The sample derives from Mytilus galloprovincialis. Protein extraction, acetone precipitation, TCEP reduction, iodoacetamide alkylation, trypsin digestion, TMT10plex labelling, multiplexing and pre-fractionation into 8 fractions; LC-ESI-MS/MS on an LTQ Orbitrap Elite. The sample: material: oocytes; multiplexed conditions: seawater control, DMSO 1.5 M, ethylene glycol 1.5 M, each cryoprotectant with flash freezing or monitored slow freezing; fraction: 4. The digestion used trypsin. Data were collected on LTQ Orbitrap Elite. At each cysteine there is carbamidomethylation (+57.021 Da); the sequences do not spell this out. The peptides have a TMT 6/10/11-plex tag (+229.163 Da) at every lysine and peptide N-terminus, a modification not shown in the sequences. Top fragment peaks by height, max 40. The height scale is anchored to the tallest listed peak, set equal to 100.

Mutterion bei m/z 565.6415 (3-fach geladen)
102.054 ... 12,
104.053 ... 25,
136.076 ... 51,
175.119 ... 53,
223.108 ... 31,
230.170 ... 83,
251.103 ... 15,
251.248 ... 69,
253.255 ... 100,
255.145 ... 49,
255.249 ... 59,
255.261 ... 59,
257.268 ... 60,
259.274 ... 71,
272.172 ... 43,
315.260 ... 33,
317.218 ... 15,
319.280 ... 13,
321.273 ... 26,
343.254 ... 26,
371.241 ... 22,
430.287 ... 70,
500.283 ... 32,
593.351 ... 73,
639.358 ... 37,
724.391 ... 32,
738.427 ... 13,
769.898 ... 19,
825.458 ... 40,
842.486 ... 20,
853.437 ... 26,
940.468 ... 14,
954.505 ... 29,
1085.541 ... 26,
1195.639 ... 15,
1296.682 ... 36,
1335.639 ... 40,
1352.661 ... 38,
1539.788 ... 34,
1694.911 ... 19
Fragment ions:
y1: 175.12
y2: 272.17
y3: 371.24
y4: 500.28
y7: 842.49
y11: 1352.66
b1: 343.25
b2: 430.29
b3: 593.35
b4: 724.39
b5: 853.44
b6: 940.47
b8: 1195.64
y2-NH3: 255.15
y5-NH3: 639.36
y6-NH3: 738.43
y7-NH3: 825.46
y8-NH3: 954.51
y9-NH3: 1085.54
y11-NH3: 1335.64
a1: 315.26
prec: 1694.91
int. SY-CO: 223.11
int. SY: 251.10
Imm-E: 102.05
Imm-M: 104.05
Imm-Y: 136.08
whole tag: 230.17
Best hit: ISYMESVREVPR - 99%
Mods: only the fixed ones; Calculated mass: 1693.9024 Da; Mass error: +0.1 ppm; Explained intensity: 63%; Cleavages seen: 10 of 11; Protein: Hemicentin (MGAL_10B047027, A0A8B6FU41); Position in protein: 2710-2721; Protein's organism: Mytilus galloprovincialis; Precursor neutral mass: 1693.903 Da; Order not shown by the fragments: V7-R8